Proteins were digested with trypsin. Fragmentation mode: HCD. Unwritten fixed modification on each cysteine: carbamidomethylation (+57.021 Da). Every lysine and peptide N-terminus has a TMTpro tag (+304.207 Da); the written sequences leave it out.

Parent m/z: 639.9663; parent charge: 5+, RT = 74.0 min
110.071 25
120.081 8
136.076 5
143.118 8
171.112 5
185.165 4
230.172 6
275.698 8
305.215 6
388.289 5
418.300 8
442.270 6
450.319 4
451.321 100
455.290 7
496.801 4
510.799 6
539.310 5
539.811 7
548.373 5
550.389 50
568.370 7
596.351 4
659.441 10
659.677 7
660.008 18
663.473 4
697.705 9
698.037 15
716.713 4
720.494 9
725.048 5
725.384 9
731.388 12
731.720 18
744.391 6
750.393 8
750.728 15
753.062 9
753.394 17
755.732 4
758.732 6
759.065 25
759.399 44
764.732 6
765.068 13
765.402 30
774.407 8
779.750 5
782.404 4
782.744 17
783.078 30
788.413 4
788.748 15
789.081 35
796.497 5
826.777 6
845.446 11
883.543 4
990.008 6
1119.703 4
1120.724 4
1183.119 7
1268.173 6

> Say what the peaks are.
110.07,immonium H
275.70,y2(2+)
305.22,whole tag
418.30,b1
442.27,b5(2+)
451.32,y1
510.80,b6(2+)
539.31,b7(2+)
550.39,y2
659.44,b3
659.68,b14(3+)
663.47,y3
720.49,y4
764.73,b17(3+)
765.07,b17(3+) 13C
765.40,b17(3+) 13C2
788.41,b18(3+)
796.50,b4

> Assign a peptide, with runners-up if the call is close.
1. ILQHSHGIEEERQDLTTALGLVK | firm, 99%